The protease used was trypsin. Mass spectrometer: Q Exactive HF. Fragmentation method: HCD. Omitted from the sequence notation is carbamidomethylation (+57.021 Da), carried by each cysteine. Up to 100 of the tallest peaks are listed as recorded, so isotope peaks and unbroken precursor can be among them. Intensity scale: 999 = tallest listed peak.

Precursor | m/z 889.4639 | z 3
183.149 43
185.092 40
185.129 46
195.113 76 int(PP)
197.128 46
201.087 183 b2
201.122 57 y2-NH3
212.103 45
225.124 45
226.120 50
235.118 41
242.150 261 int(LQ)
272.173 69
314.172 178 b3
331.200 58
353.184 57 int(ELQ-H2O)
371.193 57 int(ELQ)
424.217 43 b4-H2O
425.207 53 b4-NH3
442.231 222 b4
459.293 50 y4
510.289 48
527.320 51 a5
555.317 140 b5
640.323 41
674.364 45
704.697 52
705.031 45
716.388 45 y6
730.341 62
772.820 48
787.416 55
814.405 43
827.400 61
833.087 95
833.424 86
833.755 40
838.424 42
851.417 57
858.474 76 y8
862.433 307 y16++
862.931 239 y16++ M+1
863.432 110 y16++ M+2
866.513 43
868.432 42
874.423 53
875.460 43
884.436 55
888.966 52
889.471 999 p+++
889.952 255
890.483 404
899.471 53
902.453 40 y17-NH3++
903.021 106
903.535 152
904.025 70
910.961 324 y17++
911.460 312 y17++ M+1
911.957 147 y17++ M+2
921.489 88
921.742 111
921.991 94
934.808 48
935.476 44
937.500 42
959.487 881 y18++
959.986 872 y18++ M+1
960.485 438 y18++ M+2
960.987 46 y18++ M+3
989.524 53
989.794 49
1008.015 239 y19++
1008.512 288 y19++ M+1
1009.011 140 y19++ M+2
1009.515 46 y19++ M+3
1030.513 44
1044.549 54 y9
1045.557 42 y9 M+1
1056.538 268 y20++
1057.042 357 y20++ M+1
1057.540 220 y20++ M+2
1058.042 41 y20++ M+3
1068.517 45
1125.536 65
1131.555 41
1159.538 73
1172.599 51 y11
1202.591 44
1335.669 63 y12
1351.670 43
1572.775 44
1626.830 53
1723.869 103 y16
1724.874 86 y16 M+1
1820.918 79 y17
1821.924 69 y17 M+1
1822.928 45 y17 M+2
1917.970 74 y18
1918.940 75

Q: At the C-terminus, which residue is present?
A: The residue is lysine (K).

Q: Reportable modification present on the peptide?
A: The answer is no.

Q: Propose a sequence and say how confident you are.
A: AELQLPPPPPPGHYGAWAAQELQAK
Probability: 99%

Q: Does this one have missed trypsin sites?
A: Zero.